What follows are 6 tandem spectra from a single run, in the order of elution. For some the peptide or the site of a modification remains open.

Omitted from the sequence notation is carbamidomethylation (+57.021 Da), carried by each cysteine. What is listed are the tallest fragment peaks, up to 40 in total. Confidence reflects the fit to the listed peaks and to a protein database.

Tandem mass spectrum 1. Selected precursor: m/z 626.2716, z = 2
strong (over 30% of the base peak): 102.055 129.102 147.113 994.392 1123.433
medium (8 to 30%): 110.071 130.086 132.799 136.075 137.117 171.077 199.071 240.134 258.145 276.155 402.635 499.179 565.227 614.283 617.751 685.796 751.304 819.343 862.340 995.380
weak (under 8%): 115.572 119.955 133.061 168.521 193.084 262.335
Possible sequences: {"KEN(+0.98)QWCEEK": "75%", "KENQ(+0.98)WCEEK": "25%"}
Too few site-determining ions to place the modification firmly.
Fragment matches under the best match: 102.055 -> Imm-E | 129.102 -> y1-H2O | 130.086 -> y1-NH3 | 147.113 -> y1 | 240.134 -> b2-H2O | 258.145 -> b2 | 276.155 -> y2 | 565.227 -> y4 | 617.751 -> precursor-NH3(2+) | 751.304 -> y5 | 862.340 -> y6-NH3 | 994.392 -> y7 | 1123.433 -> y8

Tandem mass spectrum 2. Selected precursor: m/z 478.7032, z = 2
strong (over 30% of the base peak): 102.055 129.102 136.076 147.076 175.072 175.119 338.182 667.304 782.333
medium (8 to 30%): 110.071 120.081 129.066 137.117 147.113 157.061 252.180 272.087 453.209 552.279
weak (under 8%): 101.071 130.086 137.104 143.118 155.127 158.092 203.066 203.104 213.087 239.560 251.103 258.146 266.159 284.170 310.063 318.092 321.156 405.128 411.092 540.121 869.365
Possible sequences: {"SSDDVDYR": "99%"}
Matched intensity: 62%
Fragment matches: 136.076 -> Imm-Y | 147.076 -> a2 | 157.061 -> b2-H2O | 158.092 -> y1-NH3 | 175.072 -> b2 | 175.119 -> y1 | 203.066 -> internal SD | 272.087 -> b3-H2O | 318.092 -> internal SDD | 321.156 -> y2-NH3 | 338.182 -> y2 | 405.128 -> b4 | 453.209 -> y3 | 552.279 -> y4 | 667.304 -> y5 | 782.333 -> y6 | 869.365 -> y7

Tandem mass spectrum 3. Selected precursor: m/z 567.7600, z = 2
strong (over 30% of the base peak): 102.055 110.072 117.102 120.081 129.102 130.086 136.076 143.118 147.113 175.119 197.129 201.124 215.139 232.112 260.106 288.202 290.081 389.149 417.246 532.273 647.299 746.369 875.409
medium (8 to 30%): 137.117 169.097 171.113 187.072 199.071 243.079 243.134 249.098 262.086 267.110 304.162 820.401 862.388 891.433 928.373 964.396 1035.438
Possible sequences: {"VCEVDN(+0.98)ELR": "99%"}
Matched intensity: 38%
Fragment matches: 102.055 -> Imm-E | 175.119 -> y1 | 232.112 -> a2 | 260.106 -> b2 | 288.202 -> y2 | 389.149 -> b3 | 417.246 -> y3 | 532.273 -> y4 | 647.299 -> y5 | 746.369 -> y6 | 875.409 -> y7 | 1035.438 -> y8

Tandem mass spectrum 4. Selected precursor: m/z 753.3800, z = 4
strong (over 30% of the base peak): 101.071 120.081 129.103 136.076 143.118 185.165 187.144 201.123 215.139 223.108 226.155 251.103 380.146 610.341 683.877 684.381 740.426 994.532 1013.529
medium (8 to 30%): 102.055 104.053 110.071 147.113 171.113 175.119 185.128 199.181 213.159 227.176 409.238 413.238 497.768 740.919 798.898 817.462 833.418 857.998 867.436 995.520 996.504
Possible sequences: {"LVAEPSGSESSMEQVLFPKPGPLEPTQR": "90%"}
Matched intensity: 40%
Fragment matches: 101.071 -> Imm-Q | 102.055 -> Imm-E | 104.053 -> Imm-M | 120.081 -> Imm-F | 175.119 -> y1 | 185.165 -> a2 | 213.159 -> b2 | 413.238 -> b4 | 497.768 -> y9(2+) | 610.341 -> y11(2+) | 683.877 -> y12(2+) | 684.381 -> y12(2+) 13C | 740.426 -> y13(2+) | 994.532 -> y9

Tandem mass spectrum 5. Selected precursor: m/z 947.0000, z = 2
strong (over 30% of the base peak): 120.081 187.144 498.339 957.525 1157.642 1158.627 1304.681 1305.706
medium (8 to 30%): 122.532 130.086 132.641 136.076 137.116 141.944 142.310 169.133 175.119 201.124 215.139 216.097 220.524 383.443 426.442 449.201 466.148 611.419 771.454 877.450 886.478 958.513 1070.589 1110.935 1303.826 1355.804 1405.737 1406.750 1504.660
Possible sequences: {"TLTGNTFSLADCIPLLR selected as M+1": "75%", "TLTGN(+0.98)TFSLADCIPLLR": "15%"}
Either deamidation, or the instrument picked a heavier isotope.
Fragment matches under the best match: 120.081 -> Imm-F | 175.119 -> y1 | 187.144 -> a2 | 201.124 -> internal SL | 215.139 -> b2 | 216.097 -> internal NT | 498.339 -> y4 | 611.419 -> y5 | 771.454 -> y6 | 886.478 -> y7 | 957.525 -> y8 | 1070.589 -> y9 | 1157.642 -> y10 | 1304.681 -> y11 | 1405.737 -> y12 | 1406.750 -> y12 13C

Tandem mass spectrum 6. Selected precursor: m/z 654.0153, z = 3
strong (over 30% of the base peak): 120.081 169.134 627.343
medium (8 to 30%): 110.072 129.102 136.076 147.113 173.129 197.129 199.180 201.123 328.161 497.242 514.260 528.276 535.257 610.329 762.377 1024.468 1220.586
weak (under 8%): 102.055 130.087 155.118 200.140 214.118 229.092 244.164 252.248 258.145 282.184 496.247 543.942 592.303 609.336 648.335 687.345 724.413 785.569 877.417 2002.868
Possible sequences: {"ISVNNVLPVFDNLMQQ(+0.98)K": "55%", "ISVNNVLPVFDNLMQ(+0.98)QK": "45%"}
Too few site-determining ions to place the modification firmly.
Fragment matches under the best match: 120.081 -> Imm-F | 129.102 -> y1-H2O | 130.087 -> y1-NH3 | 147.113 -> y1 | 169.134 -> internal PV-CO | 173.129 -> a2 | 197.129 -> internal PV | 201.123 -> b2 | 214.118 -> internal VN | 229.092 -> internal NN | 258.145 -> y2-H2O | 282.184 -> b3-H2O | 328.161 -> internal VNN | 528.276 -> b5 | 535.257 -> y4 | 609.336 -> b6-H2O | 610.329 -> b6-NH3 | 627.343 -> b6 | 648.335 -> y5 | 762.377 -> y6 | 877.417 -> y7 | 1024.468 -> y8 | 1220.586 -> y10

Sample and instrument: Origin (species): Homo sapiens. Experimental condition: material: formalin-fixed paraffin-embedded tumor tissue; clinical group: diffuse large B-cell lymphoma; mixed: patient tumor and super-SILAC cell line standard; extract: tryptic peptides, strong anion exchange fractionation. Protease for the digest: trypsin. MS/MS fragmentation: HCD.